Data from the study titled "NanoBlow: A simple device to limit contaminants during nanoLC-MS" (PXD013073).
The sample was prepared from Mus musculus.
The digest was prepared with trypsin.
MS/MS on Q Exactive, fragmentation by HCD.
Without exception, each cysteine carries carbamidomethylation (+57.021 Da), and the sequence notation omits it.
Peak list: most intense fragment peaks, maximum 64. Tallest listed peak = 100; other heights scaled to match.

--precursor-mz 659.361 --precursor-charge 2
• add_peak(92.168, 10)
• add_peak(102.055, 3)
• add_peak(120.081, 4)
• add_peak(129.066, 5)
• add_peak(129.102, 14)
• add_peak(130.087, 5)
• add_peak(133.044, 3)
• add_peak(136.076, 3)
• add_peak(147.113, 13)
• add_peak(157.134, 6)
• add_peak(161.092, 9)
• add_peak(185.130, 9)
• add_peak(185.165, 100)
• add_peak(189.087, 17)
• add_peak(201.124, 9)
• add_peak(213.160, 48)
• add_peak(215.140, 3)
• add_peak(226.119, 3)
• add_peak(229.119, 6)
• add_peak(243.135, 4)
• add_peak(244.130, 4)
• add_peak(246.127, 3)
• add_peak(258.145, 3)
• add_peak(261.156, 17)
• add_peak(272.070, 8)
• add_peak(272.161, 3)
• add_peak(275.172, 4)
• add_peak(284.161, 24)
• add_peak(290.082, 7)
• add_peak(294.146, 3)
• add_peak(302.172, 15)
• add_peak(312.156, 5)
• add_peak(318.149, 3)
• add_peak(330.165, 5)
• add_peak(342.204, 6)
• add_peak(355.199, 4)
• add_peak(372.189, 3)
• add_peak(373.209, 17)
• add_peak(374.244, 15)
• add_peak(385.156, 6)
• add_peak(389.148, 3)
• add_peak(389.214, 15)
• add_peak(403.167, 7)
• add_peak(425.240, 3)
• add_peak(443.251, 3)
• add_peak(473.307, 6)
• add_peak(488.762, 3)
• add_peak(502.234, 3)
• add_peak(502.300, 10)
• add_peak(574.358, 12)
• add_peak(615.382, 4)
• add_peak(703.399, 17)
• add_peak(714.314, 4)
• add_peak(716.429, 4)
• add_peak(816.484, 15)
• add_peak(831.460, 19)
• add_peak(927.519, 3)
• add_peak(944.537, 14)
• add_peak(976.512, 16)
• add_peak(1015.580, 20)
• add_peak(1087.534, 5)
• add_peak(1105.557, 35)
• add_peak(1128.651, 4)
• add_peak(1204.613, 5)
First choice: LVECLETVLNK
Match probability: 99%
Chemical formula: C57H100N14O19S
Backbone bonds with an ion: 9 of 10
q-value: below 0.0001
Fragment ions:
m/z 185.165: a2+
m/z 213.160: b2+
m/z 1105.557: y9+
m/z 703.399: y6+
m/z 261.156: y2+
m/z 976.512: y8+
m/z 374.244: y3+
m/z 816.484: y7+
m/z 129.102: y1-H2O+
m/z 147.113: y1+
m/z 574.358: y5+
m/z 201.124: int. TV
m/z 272.070: int. EC-H2O
m/z 290.082: int. EC
m/z 403.167: int. ECL
m/z 385.156: int. ECL-H2O
m/z 342.204: b3+
m/z 229.119: int. VE
m/z 473.307: y4+
m/z 330.165: int. ETV
m/z 130.087: y1-NH3+
m/z 312.156: int. ETV-H2O
m/z 243.135: int. LE
m/z 244.130: y2-NH3+
m/z 215.140: int. LE-CO
m/z 443.251: int. LETV
m/z 102.055: imm. E
m/z 502.234: b4+
m/z 389.148: int. VEC
m/z 133.044: imm. C(cam)
m/z 488.762: y8++